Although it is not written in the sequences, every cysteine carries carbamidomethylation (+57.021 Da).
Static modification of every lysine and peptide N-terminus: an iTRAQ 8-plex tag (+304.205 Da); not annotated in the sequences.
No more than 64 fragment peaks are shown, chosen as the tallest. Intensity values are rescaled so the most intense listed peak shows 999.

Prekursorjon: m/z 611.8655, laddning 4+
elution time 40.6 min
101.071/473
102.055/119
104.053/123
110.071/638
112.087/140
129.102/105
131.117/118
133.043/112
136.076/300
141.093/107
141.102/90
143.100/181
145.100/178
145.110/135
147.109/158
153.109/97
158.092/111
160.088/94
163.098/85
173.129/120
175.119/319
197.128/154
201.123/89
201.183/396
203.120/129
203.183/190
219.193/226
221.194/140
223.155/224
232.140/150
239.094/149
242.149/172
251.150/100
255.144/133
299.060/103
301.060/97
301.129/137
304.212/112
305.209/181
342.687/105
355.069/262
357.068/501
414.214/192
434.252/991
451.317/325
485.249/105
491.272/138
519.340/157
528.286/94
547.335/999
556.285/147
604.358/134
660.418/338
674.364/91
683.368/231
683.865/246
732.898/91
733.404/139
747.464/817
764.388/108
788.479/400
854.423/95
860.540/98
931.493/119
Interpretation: ELLQLQAAIYHIPAQK, highly likely
Modifications: only the fixed ones | Chemical formula: C99[13C]14H186N28[15N]2O29 | Calculated monoisotopic mass: 2443.4412 Da | Precursor mass error: -3.4 ppm | Explained intensity: 45% | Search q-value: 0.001 | Organism: Microcystis aeruginosa | Precursor neutral mass: 2443.433 Da
Fragment ions:
101.071/473 = imm Q
102.055/119 = imm E
104.053/123 = ?
110.071/638 = imm H
112.087/140 = ?
129.102/105 = ?
131.117/118 = ?
133.043/112 = ?
136.076/300 = imm Y
141.093/107 = ?
141.102/90 = ?
143.100/181 = ?
145.100/178 = ?
145.110/135 = ?
147.109/158 = ?
153.109/97 = ?
158.092/111 = ?
160.088/94 = ?
163.098/85 = ?
173.129/120 = ?
175.119/319 = ?
197.128/154 = ?
201.123/89 = ?
201.183/396 = ?
203.120/129 = ?
203.183/190 = ?
219.193/226 = ?
221.194/140 = ?
223.155/224 = ?
232.140/150 = ?
239.094/149 = ?
242.149/172 = ?
251.150/100 = ?
255.144/133 = ?
299.060/103 = ?
301.060/97 = ?
301.129/137 = ?
304.212/112 = ?
305.209/181 = cleaved tag
342.687/105 = ?
355.069/262 = ?
357.068/501 = ?
414.214/192 = IYH internal
434.252/991 = b1+
451.317/325 = y1+
485.249/105 = AIYH internal
491.272/138 = ?
519.340/157 = a2+
528.286/94 = ?
547.335/999 = b2+
556.285/147 = ?
604.358/134 = ?
660.418/338 = b3+
674.364/91 = ?
683.368/231 = ?
683.865/246 = ?
732.898/91 = ?
733.404/139 = ?
747.464/817 = y4+
764.388/108 = ?
788.479/400 = b4+
854.423/95 = ?
860.540/98 = y5+
931.493/119 = ?

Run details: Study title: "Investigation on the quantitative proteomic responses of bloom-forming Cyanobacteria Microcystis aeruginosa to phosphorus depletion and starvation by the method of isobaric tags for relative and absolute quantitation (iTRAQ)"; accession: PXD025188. Derived from Microcystis aeruginosa. Conditions of this sample: strain: FACHB-905; material: cells; medium: BG-11 with varied phosphorus; time: 7 days; mixed conditions: phosphorus 5.4 mg/L (2 replicates), 0.054 mg/L (3 replicates), 0 mg/L (3 replicates); fraction: SCX fraction 10. The proteins underwent trypsin digestion. Recorded with HCD fragmentation (instrument: Q Exactive HF).